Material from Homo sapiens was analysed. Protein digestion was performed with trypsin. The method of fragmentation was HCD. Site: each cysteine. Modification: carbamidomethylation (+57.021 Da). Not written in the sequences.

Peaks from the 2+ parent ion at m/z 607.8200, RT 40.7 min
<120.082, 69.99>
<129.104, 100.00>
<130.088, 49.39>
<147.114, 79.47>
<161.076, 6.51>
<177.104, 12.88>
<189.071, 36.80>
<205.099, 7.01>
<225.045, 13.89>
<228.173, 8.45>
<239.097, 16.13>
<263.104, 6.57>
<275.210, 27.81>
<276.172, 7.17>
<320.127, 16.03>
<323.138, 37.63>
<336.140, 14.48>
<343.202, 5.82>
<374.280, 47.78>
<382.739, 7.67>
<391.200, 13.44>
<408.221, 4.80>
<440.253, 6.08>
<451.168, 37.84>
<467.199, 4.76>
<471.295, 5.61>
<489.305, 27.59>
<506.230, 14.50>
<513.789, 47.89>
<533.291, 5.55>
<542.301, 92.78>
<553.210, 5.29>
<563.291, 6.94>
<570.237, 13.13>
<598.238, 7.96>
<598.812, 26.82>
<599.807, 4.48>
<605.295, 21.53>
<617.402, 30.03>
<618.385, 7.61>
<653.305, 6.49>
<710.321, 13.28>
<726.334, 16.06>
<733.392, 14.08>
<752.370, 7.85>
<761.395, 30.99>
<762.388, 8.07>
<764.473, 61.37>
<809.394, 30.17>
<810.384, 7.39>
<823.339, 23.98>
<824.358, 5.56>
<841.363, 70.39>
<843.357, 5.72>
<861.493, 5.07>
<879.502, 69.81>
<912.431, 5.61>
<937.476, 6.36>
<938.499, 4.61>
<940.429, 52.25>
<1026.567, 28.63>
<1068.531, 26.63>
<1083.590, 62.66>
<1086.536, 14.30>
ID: MGFDFKDVKK (99%)
Mods: none
Elemental formula: C56H87N13O15S
Precursor error: +7.3 ppm
Cleavages seen: 9 of 9
Organism: Homo sapiens
Fragment ions: 129.104 [y1-H2O], 542.301 [y9²⁺], 147.114 [y1], 841.363 [b7], 120.082 [imm(F)], 879.502 [y7], 1083.590 [y9], 764.473 [y6], 940.429 [b8], 130.088 [y1-NH3], 513.789 [y8²⁺], 374.280 [y3], 451.168 [b4], 189.071 [b2], 617.402 [y5], 1026.567 [y8], 275.210 [y2], 489.305 [y4], 598.812 [p-H2O²⁺], 1068.531 [b9], 726.334 [b6], 320.127 [int. GFD], 506.230 [int. DFKD], 336.140 [b3], 391.200 [int. DFK], 177.104 [int. GF-CO], 228.173 [int. VK], 598.238 [b5], 382.739 [y6²⁺], 276.172 [int. FK], 205.099 [int. GF], 263.104 [int. FD], 161.076 [a2], 440.253 [y7²⁺], 343.202 [int. KDV], 471.295 [y4-H2O], 912.431 [a8], 533.291 [y9-H2O²⁺], 861.493 [y7-H2O], 467.199 [int. GFDF]